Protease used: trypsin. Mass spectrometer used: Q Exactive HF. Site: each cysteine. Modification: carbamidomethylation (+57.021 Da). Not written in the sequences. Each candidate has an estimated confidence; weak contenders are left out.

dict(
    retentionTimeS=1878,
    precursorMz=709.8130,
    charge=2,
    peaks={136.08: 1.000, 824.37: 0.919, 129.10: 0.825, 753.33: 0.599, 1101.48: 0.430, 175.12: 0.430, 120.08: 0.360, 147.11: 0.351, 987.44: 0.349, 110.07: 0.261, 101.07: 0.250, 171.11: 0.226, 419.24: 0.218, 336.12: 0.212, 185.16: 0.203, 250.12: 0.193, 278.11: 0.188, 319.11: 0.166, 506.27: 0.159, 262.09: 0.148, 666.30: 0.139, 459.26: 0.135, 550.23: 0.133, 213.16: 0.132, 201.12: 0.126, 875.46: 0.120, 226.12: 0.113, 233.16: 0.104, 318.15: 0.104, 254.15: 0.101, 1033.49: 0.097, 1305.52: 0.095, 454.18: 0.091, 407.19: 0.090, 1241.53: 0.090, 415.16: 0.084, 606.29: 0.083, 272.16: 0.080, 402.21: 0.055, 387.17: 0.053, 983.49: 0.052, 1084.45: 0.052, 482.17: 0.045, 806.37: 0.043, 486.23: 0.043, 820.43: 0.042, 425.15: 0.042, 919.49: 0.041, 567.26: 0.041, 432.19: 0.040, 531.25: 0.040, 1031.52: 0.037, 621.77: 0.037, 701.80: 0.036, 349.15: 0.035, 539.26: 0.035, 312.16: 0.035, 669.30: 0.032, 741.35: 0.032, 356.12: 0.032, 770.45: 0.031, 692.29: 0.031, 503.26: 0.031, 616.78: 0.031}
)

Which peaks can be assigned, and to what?
y1+ +R (175.12), y3+ +PF (419.24), y4+ +S (506.27), y7+ +ASC (824.37), y8+ +Y (987.44), y9+ +N (1101.48), b2+ +IG (171.11), b3+ +M[+15.9949] (318.15), b4+ +N (432.19), y3-NH3+ (402.21), y7-H2O+ (806.37), y9-NH3+ (1084.45), y11-CH4SO+ (1241.53), b3-CH4SO+ (254.15), b4-NH3+ (415.16), b5-CH4SO+ (531.25), internal NY-CO (250.12), internal M[+15.9949]N (262.09), internal NY (278.11), internal GM[+15.9949]N (319.11), internal NYA (349.15), internal M[+15.9949]NY (425.15), internal GM[+15.9949]NY (482.17), imm F (120.08), imm Y (136.08)

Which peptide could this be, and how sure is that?
IGM[+15.9949]NYASCSPFR (confidence 99%)

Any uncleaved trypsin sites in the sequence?
None were missed.

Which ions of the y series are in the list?
y1, y3, y4, y7, y8 and y9.